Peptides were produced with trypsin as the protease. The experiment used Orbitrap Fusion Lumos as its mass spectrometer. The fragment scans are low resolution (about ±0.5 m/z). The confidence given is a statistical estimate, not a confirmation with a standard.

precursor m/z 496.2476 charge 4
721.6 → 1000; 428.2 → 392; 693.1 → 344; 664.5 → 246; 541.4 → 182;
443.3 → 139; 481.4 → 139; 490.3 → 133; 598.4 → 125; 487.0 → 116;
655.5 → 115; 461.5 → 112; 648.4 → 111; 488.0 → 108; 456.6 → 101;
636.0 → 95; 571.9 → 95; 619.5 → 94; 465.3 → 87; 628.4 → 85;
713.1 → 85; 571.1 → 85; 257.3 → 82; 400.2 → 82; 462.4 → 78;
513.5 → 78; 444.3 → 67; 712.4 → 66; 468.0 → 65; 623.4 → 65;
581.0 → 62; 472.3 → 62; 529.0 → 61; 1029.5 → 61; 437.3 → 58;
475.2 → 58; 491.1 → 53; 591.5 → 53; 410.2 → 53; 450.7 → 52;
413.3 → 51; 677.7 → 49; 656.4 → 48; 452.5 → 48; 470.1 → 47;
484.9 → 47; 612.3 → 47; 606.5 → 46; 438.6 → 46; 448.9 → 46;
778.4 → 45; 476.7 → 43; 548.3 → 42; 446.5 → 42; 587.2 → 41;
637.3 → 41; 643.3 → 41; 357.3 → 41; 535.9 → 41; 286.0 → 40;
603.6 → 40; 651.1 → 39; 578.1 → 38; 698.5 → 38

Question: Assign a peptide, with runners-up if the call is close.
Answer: ERAALGGGEDRIESQHEK - secure, 99%

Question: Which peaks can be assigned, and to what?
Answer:
mz,ion
413.3,y3
628.4,y5
636.0,y10^2
664.5,y11^2
443.3,y11^3
693.1,y12^2
357.3,b3
428.2,b4
598.4,b6
400.2,a4
481.4,y13^3 or b14^3
541.4,y4 or b5
655.5,b7 or y11-H2O^2
721.6,y13^2 or b14^2

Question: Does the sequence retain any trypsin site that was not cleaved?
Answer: missed=2; after R2 and R11.

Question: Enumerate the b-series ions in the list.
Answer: b3, b4 and b6.

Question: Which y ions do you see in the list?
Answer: y3, y5, y10, y11 and y12.

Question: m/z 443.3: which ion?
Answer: m/z 443.3 is labelled y11^3, which refers to the last 11 residues (GEDRIESQHEK), charge 3+.